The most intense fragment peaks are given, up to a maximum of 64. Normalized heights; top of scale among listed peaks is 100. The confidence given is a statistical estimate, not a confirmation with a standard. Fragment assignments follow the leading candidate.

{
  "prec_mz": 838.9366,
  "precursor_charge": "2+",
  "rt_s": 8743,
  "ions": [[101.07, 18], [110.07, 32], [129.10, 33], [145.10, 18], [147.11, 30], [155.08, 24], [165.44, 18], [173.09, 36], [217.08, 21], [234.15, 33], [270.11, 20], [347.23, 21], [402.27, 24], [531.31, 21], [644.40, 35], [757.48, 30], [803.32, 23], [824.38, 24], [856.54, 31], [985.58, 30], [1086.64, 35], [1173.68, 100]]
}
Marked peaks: no ion series assigned
Possible peptides: no reliable match
Neutral mass: 1675.859 Da

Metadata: Proteolysis: trypsin. Acquisition instrument: Q Exactive.